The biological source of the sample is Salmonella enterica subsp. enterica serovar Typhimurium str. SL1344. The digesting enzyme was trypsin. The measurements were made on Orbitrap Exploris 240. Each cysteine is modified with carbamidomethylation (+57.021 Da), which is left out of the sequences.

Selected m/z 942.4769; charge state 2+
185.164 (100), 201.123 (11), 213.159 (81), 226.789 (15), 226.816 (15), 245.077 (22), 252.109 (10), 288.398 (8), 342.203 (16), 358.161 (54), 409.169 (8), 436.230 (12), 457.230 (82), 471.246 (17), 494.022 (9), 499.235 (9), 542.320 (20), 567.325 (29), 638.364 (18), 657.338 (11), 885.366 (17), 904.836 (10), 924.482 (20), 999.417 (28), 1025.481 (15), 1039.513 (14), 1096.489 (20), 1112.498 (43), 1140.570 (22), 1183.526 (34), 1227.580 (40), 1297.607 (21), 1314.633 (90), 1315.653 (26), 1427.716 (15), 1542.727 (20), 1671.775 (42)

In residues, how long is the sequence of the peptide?
Peptide length = 18 residues.

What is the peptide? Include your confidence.
1) VIEDISSTDSQAAHNLAL: firm

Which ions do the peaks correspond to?
185.164 a2; 201.123 IS internal; 213.159 b2; 245.077 ED internal; 252.109 HN internal; 342.203 b3; 358.161 IED internal; 436.230 AHNL internal; 457.230 b4; 471.246 IEDI internal; 567.325 y5; 638.364 y6; 657.338 b6; 924.482 y9; 1039.513 y10; 1140.570 y11; 1227.580 y12; 1297.607 y13-NH3; 1314.633 y13; 1427.716 y14; 1542.727 y15; 1671.775 y16

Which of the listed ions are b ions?
b2, b3, b4 and b6.